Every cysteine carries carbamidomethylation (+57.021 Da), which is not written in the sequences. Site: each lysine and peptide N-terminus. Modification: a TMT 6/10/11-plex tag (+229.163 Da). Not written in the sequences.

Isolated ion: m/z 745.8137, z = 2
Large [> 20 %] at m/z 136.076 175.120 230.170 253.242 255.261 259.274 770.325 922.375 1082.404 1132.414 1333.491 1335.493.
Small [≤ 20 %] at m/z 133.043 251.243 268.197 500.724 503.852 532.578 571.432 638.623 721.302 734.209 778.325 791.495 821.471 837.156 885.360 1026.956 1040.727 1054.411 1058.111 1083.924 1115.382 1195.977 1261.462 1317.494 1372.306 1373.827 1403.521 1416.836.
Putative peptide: ECSDGSGCAYR - confident, 99%
Modifications: only the fixed ones
Calculated monoisotopic mass: 1489.6129 Da
Error: -0.0 ppm
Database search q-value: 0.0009
Stretches of unproven order: C2-S3, S6-G7, A9-Y10
Peak assignments: 175.120 y(1); 770.325 y(7); 885.360 y(8); 1132.414 y(10); 721.302 b(4); 778.325 b(5); 922.375 b(7); 1082.404 b(8); 1115.382 y(10)-NH3; 1054.411 a(8); 133.043 Imm-C(cam); 136.076 Imm-Y; 230.170 whole tag

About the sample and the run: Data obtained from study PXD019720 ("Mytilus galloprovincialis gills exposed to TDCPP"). Sampled organism(s): Mytilus galloprovincialis. The sample was digested using trypsin. Analysis was carried out on LTQ Orbitrap Elite.